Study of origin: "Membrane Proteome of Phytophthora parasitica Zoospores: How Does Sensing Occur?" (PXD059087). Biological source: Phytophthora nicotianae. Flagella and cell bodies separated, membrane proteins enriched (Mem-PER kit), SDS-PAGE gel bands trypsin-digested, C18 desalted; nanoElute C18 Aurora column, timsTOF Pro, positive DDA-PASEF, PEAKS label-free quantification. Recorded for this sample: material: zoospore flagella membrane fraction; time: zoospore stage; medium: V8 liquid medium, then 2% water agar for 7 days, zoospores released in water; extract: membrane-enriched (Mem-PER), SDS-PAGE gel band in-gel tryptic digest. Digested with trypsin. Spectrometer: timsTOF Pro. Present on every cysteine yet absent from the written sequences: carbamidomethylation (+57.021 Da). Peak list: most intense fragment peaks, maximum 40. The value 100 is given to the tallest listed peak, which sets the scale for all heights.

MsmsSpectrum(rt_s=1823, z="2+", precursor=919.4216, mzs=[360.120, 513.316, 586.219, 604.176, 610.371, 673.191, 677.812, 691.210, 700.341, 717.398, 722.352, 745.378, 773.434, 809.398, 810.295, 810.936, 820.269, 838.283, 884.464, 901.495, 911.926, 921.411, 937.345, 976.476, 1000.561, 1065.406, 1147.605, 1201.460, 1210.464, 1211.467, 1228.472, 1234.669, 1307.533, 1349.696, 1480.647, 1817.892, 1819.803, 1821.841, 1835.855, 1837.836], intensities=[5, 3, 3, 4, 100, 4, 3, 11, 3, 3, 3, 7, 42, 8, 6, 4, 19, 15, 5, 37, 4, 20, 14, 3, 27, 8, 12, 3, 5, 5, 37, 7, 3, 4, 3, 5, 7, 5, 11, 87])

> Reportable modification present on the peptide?
Negative.

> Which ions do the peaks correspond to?
513.316 -> y5, 610.371 -> y6 +P, 773.434 -> y7 +Y, 901.495 -> y8 +Q, 1000.561 -> y9 +V, 1234.669 -> y11 +SF, 1349.696 -> y12 +D, 604.176 -> b5, 691.210 -> b6 +S, 838.283 -> b7 +F, 937.345 -> b8 +V, 1065.406 -> b9 +Q, 1228.472 -> b10 +Y, 884.464 -> y8-NH3, 673.191 -> b6-H2O, 820.269 -> b7-H2O, 1210.464 -> b10-H2O, 1837.836 -> precursor, 1211.467 -> b10-H2O isotope

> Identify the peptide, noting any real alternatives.
DDEEDSFVQYPPVAAR (very high)